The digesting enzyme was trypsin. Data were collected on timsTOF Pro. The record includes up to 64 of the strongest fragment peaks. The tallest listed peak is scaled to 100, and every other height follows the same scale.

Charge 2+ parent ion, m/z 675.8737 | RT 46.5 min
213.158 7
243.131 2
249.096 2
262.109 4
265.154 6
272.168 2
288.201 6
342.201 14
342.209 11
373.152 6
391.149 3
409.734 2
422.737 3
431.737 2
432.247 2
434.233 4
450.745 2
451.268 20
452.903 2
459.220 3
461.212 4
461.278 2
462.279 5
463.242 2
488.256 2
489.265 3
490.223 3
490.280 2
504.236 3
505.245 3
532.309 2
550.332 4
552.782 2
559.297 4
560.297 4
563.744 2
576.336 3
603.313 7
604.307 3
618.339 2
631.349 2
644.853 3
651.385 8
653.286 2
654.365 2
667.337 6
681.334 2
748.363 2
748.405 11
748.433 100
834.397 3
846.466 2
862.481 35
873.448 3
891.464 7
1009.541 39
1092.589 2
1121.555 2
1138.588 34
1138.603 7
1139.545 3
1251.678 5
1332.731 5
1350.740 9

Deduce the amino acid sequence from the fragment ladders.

A precursor at m/z 675.8737 with charge 2+ means a neutral mass of 1349.733 Da.

Starting from water plus a proton (19.018), the y series reads from the C-terminus:
y2 288.201: +269.183 = a gap consistent with L/I + R
y3 451.268: +163.067 = Y
y4 550.332: +99.064 = V
y5 651.385: +101.053 = T
y6 748.433: +97.048 = P
y7 862.481: +114.048 = N
y8 1009.541: +147.060 = F
y9 1138.588: +129.047 = E
y10 1251.678: +113.090 = L/I
Subtracting the last y ion from MH+: 99.06 = V

b fragments, read from the N-terminus, starting with one proton (1.007):
b2 213.158: +212.151 = a gap consistent with L/I + V
b3 342.201: +129.043 = E
b4 489.265: +147.064 = F
b5 603.313: +114.048 = N

Result: VLEFNPTVY{269.183}, incomplete where a mass is shown. L = Leu or Ile.

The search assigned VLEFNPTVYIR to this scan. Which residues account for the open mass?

IR weighs 269.185, for the gap of 269.183.
Peptide mass: 1349.734 Da (calculated).

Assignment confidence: 0.99
Ions assigned:
  748.433 y6
  1009.541 y8
  862.481 y7
  1138.588 y9
  451.268 y3
  342.201 b3
  1350.740 parent
  651.385 y5
  603.313 b5
  213.158 b2
  288.201 y2
  1251.678 y10
  550.332 y4
  434.233 y3-NH3
  489.265 b4
  422.737 y7-H2O^2
  243.131 internal-LE
  431.737 y7^2
  1121.555 y9-NH3